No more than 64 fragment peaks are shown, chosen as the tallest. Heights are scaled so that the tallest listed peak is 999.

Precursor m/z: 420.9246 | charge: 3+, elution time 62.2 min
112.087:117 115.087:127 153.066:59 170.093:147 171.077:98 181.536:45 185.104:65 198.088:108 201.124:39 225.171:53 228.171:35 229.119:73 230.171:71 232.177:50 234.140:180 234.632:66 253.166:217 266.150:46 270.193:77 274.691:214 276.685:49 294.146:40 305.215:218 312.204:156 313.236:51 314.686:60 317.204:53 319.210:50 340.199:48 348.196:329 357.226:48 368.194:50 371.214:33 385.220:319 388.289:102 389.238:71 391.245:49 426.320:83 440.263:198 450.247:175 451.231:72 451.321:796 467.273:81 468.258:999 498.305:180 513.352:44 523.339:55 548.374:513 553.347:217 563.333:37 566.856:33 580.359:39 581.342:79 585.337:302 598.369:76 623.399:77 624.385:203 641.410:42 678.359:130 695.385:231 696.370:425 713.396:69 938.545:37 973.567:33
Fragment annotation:
451.321,y1
548.374,y2
274.691,y2++
523.339,y6++
566.856,y7++
598.369,b5
713.396,b6
198.088,b2-H2O
467.273,b4-H2O
468.258,b4-NH3
234.140,b4-H2O++
234.632,b4-NH3++
580.359,b5-H2O
581.342,b5-NH3
695.385,b6-H2O
696.370,b6-NH3
348.196,b6-H2O++
201.124,internal SL
229.119,internal LD
270.193,internal LR
357.226,internal SLR
385.220,internal RLD
498.305,internal LRLD
112.087,imm R-NH3
305.215,intact tag
Likeliest peptide: QSLRLDPK(tmtpro) (confidence 99%)
Chemical formula: C49[13C]7H98N14[15N]2O16
Mass error: -0.2 ppm
Matched intensity: 61%
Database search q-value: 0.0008
Protein: Very-long-chain enoyl-CoA reductase (Tecr, Q9CY27)
Position in protein: 48-55
Species: Mus musculus
Residues the ladder does not order: L3-L5

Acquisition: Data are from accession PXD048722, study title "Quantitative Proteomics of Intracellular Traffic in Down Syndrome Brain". Material from Mus musculus was analysed. Conditions of this sample: strain: Ts65Dn x B6C3F1 offspring; material: cerebral cortex synaptic fraction; extract: Triton-insoluble synaptic fraction. Cleaved with trypsin. The instrument was Orbitrap Fusion.